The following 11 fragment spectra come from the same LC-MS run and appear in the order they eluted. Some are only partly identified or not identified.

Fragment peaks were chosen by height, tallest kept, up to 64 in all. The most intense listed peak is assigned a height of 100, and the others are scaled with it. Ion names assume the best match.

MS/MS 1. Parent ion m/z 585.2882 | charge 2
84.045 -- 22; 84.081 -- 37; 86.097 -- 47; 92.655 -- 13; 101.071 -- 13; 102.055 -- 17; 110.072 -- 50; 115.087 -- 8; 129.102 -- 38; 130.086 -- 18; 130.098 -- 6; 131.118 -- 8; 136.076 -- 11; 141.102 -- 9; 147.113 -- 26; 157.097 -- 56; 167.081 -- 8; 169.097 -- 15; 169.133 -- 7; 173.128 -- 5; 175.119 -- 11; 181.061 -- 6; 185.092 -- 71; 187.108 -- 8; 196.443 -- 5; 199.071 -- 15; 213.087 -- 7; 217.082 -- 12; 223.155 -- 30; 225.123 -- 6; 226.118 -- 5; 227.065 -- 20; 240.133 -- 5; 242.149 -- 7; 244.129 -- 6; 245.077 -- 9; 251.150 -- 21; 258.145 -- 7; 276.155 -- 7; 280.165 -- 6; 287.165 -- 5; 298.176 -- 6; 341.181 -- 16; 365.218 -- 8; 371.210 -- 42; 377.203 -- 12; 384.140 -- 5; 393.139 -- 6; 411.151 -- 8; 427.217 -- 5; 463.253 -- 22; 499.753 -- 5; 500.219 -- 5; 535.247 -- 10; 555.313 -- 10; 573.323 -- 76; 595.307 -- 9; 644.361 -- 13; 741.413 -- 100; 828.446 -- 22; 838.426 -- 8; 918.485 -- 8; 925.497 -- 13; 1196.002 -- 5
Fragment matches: 741.41 [y7], 573.32 [y5], 185.09 [int PS], 157.10 [int PS-28], 371.21 [y7^2], 129.10 [y1-18], 84.08 [imm K-17], 147.11 [y1], 84.05 [imm E-18], 463.25 [y9^2], 828.45 [y8], 227.07 [b2-18], 130.09 [y1-17], 102.06 [a1], 169.10 [int PA], 644.36 [y6], 925.50 [y9], 377.20 [y3], 217.08 [a2], 555.31 [y5-18], 595.31 [int PAPVTE], 141.10 [int PA-28], 245.08 [b2], 365.22 [int PAPV], 411.15 [b4-18], 167.08 [int PS-18], 258.15 [y2-18], 213.09 [int DP], 276.16 [y2], 298.18 [int PVT], 280.17 [int PVT-18], 287.17 [y5^2], 427.22 [int PVTE]
Top hit: EDPSPAPVTEK
Confidence: almost certain
Precursor error: +0.6 ppm | Explained intensity: 67% | Order not fixed by the main ion series: E1-D2, P7-V8

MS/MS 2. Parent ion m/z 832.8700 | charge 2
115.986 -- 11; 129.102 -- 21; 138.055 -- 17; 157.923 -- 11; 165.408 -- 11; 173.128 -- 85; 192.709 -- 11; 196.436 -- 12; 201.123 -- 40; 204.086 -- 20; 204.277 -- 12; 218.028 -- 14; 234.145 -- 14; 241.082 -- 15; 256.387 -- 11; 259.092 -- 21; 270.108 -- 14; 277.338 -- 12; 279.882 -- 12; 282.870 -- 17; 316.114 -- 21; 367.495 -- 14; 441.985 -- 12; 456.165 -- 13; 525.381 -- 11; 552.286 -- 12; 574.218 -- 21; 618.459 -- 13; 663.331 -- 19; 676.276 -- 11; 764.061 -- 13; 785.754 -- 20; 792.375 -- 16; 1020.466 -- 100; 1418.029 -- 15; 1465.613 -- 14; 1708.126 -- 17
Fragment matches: 1020.47 [y9], 173.13 [a2], 201.12 [b2], 574.22 [int PMETD], 316.11 [int EGE], 129.10 [y1-18], 663.33 [y6], 792.38 [y7]
Top hit: TVEGEEPMETDQTAK
Confidence: highly likely
Precursor error: +0.5 ppm | Explained intensity: 44% | Order not fixed by the main ion series: T1-V2, E3-E6, P7-M8, T10-K15

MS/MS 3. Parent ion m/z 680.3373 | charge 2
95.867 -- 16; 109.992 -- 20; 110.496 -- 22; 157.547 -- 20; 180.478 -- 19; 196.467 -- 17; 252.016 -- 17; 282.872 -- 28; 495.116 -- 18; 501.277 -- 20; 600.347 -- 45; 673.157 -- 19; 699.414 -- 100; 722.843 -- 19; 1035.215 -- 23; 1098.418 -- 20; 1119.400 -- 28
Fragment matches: 699.41 [y6], 600.35 [y5], 501.28 [y4]
Top hit: ASDC[Carbamidomethyl]NIVVTQPR
Confidence: highly likely
Precursor error: -0.9 ppm | Explained intensity: 37% | Order not fixed by the main ion series: A1-I6, T9-R12

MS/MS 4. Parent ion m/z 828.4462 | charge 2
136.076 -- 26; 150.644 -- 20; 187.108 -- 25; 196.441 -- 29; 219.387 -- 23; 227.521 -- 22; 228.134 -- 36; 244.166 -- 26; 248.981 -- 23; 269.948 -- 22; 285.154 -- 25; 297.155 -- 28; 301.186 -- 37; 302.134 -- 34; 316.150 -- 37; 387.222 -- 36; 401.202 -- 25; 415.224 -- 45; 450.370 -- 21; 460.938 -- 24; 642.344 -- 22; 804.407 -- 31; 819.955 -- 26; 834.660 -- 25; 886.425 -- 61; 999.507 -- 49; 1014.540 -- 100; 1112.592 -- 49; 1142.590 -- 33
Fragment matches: 1014.54 [y9], 316.15 [b3], 302.13 [int SDV], 1142.59 [y10], 804.41 [y7], 401.20 [int SDVV], 642.34 [b6]
Top hit: LSDVVQPLSEAQIEK
Confidence: highly likely
Precursor error: +0.0 ppm | Explained intensity: 29% | Order not fixed by the main ion series: L1-D3, P7-L8, S9-K15

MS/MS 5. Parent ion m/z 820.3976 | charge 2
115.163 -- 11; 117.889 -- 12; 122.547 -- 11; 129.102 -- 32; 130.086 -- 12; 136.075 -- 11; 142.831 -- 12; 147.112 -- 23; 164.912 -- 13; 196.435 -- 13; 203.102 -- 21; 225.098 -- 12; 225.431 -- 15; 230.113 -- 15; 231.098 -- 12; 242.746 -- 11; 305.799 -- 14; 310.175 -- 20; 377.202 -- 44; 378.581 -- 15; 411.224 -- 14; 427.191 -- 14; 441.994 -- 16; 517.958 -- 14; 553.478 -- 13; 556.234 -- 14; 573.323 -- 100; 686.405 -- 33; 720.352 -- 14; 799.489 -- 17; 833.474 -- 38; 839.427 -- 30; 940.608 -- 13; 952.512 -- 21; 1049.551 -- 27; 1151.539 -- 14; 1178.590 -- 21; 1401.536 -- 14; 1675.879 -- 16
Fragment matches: 833.47 [y7], 129.10 [y1-18], 1049.55 [y9], 147.11 [y1], 1178.59 [y10], 310.18 [y2], 130.09 [y1-17], 136.08 [imm Y]
Top hit: MTTQESEPLAELYK
Confidence: highly likely
Precursor error: -0.3 ppm | Explained intensity: 24% | Order not fixed by the main ion series: M1-Q4, S6-E7, P8-L12
Further peaks fit a co-eluting peptide: TESHTGLLLLPVTEK/2 at m/z 819.46, with 231.10 [b2], 377.20 [y3], 556.23 [b5], 573.32 [y5], 686.41 [y6], 799.49 [y7], 839.43 [b8], 952.51 [b9]

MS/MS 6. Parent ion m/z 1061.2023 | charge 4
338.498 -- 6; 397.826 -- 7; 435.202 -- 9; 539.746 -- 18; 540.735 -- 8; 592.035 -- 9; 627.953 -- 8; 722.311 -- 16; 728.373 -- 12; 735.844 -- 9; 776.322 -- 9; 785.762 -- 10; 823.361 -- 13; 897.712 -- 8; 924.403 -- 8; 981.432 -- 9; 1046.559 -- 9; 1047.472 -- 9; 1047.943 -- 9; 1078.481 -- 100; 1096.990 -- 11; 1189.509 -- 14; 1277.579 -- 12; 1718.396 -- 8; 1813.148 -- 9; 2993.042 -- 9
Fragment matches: 1078.48 [y10], 539.75 [y10^2], 722.31 [y6], 1189.51 [y21^2], 823.36 [y7], 1277.58 [y12], 435.20 [y3], 981.43 [y9], 924.40 [y8]
Top hit: QGALSC[Carbamidomethyl]SGGTKPSSPSC[Carbamidomethyl]MAPMVYFDC[Carbamidomethyl]STAQPGTTGTEC[Carbamidomethyl]QK
Confidence: about even

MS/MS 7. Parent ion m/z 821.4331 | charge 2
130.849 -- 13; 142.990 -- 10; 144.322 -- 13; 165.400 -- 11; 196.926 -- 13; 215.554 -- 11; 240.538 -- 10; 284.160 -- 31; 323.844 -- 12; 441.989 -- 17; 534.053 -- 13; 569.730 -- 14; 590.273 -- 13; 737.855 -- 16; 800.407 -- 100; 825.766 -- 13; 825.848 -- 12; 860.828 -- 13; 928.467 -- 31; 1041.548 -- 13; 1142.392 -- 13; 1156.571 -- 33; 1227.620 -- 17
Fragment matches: 800.41 [y7], 1156.57 [y10], 284.16 [b3-18], 928.47 [y8], 1227.62 [y11], 1041.55 [y9], 590.27 [y5]
Top hit: ISTLADLQPLASC[Carbamidomethyl]PR
Confidence: highly likely
Precursor error: -2.4 ppm | Explained intensity: 54% | Order not fixed by the main ion series: I1-L4, P9-L10, A11-R15

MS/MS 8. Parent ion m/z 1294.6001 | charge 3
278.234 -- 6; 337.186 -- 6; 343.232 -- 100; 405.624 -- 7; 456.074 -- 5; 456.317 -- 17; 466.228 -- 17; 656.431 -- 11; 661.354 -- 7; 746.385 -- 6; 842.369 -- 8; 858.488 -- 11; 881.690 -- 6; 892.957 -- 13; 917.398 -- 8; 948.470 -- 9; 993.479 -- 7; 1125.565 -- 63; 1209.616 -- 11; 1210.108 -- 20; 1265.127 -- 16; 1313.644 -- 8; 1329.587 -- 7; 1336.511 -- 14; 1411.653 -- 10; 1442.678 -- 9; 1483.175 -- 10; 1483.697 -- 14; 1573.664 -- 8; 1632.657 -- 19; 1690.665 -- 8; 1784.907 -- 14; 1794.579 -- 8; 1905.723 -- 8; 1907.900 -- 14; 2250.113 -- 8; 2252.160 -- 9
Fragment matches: 343.23 [y3], 1125.57 [y20^2], 1210.11 [y22^2 13C], 1632.66 [b15], 456.32 [y4], 466.23 [int PPAAE], 1265.13 [y23-17^2], 1784.91 [y15], 1336.51 [b12], 892.96 [y15^2], 656.43 [y6], 858.49 [y8], 1209.62 [y22^2], 1483.18 [y27^2], 948.47 [y16-18^2], 2250.11 [y20], 917.40 [b8], 337.19 [int APPA]
Top hit: LGLSC[Carbamidomethyl]EEQGSC[Carbamidomethyl]DQPAPPAAEPQKEEEWSDSLIPVK
Confidence: highly likely
Precursor error: +0.3 ppm | Explained intensity: 70% | Order not fixed by the main ion series: L1-Q8, G9-D12, P14-A15, P16-E20, P21-W27, S28-D29, S30-L31, P33-K35

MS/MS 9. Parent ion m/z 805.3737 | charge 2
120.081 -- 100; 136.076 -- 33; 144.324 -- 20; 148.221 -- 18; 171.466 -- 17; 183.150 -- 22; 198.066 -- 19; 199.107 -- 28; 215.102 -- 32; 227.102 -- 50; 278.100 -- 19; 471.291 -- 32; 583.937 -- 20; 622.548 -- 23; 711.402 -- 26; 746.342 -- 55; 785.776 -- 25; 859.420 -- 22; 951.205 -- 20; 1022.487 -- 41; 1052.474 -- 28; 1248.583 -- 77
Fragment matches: 120.08 [imm F], 1248.58 [y10], 746.34 [y6], 227.10 [int PE], 1022.49 [y8], 136.08 [imm Y], 215.10 [b2], 199.11 [int PE-28], 859.42 [y7]
Top hit: [Acetyl]-ATFPEYIAQNEER
Confidence: highly likely
Precursor error: -5.7 ppm | Explained intensity: 60% | Order not fixed by the main ion series: A1-T2, P4-E5, A8-R13

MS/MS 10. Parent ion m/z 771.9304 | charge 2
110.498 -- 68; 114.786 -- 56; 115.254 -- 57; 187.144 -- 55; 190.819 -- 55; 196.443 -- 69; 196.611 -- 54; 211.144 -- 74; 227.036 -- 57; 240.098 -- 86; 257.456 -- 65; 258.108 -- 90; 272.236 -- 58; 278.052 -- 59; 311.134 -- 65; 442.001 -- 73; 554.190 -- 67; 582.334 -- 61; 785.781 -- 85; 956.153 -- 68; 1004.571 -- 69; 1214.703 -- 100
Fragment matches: 1214.70 [y10], 258.11 [b2], 240.10 [b2-18], 1004.57 [y8], 311.13 [b3-18]
Top hit: QEAPLFQLLVQEK
Confidence: highly likely
Precursor error: +0.6 ppm | Explained intensity: 28% | Order not fixed by the main ion series: Q1-E2, P4-L5, F6-K13

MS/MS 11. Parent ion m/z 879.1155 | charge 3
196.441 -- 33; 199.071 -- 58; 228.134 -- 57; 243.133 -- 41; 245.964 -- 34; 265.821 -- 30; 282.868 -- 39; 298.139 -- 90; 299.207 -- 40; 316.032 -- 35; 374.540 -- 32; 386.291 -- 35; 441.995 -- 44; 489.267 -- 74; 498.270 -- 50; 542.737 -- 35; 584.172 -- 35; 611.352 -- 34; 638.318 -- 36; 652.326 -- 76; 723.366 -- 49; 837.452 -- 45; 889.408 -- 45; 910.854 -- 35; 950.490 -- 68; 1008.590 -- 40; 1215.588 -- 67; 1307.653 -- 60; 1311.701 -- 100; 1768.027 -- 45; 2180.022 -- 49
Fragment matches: 652.33 [y5], 489.27 [y4], 950.49 [y8], 1215.59 [b13], 1307.65 [y11], 228.13 [b3], 723.37 [y6]
Top hit: VAGVLFDAADANAIEEVNLAYENVK
Confidence: highly likely
Precursor error: +2.6 ppm | Explained intensity: 30% | Order not fixed by the main ion series: V1-G3, V4-A13, E15-V17, N18-L19, E22-K25

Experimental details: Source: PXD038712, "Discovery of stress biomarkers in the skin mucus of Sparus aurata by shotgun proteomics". The sample was sourced from Sparus aurata. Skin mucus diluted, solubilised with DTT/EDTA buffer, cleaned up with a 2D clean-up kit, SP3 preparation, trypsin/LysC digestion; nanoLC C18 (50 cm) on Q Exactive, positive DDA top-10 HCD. Experimental condition: material: skin mucus; treatment: hypoxia. The protease here was trypsin. For these measurements the instrument was Q Exactive.